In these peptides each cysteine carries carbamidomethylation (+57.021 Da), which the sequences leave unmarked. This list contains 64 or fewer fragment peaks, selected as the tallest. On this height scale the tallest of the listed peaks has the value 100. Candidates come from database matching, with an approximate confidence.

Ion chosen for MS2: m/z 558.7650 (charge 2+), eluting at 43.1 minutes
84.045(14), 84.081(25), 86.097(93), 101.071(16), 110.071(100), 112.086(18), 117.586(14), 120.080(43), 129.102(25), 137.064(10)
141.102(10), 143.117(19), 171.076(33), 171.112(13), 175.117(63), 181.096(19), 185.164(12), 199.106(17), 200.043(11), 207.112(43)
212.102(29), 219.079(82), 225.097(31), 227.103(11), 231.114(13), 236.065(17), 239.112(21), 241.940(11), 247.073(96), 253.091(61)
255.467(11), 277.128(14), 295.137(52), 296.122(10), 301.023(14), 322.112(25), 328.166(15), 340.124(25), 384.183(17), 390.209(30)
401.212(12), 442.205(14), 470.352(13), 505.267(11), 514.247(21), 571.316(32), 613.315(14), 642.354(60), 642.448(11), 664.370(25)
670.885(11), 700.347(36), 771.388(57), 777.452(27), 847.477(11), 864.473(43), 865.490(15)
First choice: DMVASVMAHR (prob. 99%)
Modifications: none | Chemical formula: C45H77N15O14S2 | Intensity explained: 30% | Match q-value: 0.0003 | Protein: UDP-N-acetylmuramoyl-tripeptide--D-alanyl-D-alanine ligase (murF, A0A0K2G873) | Location: 134-143 | Protein's organism: Nitrospira moscoviensis | Neutral mass: 1115.515 Da | Order taken from the database: D1-M2, M7-H9
Fragment matches: 110.071 imm. H, 112.086 imm. R-NH3, 175.117 y1, 219.079 a2, 247.073 b2, 514.247 y4, 613.315 y5, 700.347 y6, 771.388 y7

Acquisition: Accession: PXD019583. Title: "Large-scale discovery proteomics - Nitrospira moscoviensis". Species of origin: Nitrospira moscoviensis. The digesting enzyme was trypsin. MS used: Q Exactive.